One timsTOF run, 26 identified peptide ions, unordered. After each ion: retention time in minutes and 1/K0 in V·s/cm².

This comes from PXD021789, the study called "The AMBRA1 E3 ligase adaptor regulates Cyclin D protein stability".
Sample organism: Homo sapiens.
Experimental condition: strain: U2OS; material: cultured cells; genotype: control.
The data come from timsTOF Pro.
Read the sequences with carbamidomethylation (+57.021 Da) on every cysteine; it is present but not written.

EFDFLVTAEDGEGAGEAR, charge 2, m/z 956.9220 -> 1/K0 1.135, RT 24.7 min
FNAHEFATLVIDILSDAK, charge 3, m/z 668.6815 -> 1/K0 0.891, RT 44.0 min
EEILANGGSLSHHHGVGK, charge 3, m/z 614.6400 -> 1/K0 0.865, RT 8.8 min
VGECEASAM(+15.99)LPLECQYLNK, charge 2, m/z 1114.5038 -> 1/K0 1.239, RT 21.5 min
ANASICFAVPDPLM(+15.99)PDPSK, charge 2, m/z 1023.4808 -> 1/K0 1.187, RT 27.1 min
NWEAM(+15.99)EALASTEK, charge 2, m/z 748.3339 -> 1/K0 1.007, RT 15.9 min
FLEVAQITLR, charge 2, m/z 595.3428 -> 1/K0 0.941, RT 25.3 min
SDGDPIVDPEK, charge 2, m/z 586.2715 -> 1/K0 0.903, RT 10.0 min
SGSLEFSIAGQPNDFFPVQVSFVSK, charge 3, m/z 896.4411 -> 1/K0 1.022, RT 35.7 min
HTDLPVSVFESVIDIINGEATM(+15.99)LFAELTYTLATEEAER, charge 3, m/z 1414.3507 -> 1/K0 1.257, RT 47.3 min
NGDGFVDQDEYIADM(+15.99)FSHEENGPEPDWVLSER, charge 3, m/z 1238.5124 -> 1/K0 1.114, RT 29.2 min
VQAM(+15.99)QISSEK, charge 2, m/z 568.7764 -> 1/K0 0.898, RT 3.4 min
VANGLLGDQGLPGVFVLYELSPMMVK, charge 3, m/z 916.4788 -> 1/K0 1.150, RT 43.6 min
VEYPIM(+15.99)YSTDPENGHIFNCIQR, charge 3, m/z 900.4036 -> 1/K0 0.997, RT 22.6 min
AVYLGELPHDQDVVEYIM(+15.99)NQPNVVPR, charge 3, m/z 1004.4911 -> 1/K0 1.063, RT 28.3 min
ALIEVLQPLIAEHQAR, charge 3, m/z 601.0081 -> 1/K0 0.926, RT 28.1 min
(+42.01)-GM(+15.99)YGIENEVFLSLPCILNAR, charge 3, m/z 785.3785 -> 1/K0 0.914, RT 36.4 min
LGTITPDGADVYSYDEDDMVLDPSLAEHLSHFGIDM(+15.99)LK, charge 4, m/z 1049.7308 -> 1/K0 1.151, RT 34.3 min
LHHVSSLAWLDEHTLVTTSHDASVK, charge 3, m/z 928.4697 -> 1/K0 1.157, RT 20.2 min
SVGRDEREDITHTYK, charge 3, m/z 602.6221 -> 1/K0 0.863, RT 6.5 min
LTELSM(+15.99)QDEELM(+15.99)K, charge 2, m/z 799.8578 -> 1/K0 1.051, RT 13.2 min
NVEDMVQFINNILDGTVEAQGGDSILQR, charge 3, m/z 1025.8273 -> 1/K0 1.068, RT 46.8 min
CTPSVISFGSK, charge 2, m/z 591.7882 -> 1/K0 0.909, RT 16.7 min
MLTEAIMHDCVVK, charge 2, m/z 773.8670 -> 1/K0 1.075, RT 18.6 min
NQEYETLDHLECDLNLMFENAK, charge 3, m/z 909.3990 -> 1/K0 1.084, RT 35.2 min
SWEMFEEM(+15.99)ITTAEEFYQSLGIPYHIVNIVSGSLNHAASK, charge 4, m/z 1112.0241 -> 1/K0 1.218, RT 46.8 min